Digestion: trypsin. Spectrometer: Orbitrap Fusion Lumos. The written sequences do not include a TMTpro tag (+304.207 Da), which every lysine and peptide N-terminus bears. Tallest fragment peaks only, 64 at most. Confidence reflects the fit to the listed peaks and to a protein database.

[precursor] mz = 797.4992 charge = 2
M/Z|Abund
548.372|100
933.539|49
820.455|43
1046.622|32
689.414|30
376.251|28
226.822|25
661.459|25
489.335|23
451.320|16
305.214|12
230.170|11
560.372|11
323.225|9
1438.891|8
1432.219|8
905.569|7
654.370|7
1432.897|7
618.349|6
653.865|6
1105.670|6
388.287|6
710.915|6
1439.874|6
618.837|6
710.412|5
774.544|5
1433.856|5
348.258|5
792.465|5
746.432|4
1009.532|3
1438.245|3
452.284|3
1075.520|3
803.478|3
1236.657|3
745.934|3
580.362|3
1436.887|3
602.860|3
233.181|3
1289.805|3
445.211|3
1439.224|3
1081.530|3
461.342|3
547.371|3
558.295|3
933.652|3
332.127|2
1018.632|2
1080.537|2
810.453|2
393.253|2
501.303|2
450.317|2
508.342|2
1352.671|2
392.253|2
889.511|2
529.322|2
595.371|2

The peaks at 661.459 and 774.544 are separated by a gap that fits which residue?
That is a gap of 113.085, so it matches leucine or isoleucine (L/I) (residue mass 113.084).

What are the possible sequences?
AIAEMILPK (prob. 99%)

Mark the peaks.
mz,ion
548.372,y2
933.539,b6
820.455,b5
1046.622,b7
689.414,b4
376.251,b1
661.459,y3
489.335,b2
451.320,y1
305.214,tag ion
560.372,b3
1105.670,y7
774.544,y4
348.258,a1
792.465,a5
445.211,int. IAEM
461.342,a2
332.127,int. AEM
1018.632,a7

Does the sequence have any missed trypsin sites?
None.

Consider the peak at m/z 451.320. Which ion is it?
At m/z 451.320 the ion is y1, which denotes the last residue (K), charge 1+.

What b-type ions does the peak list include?
b1, b2, b3, b4, b5, b6 and b7.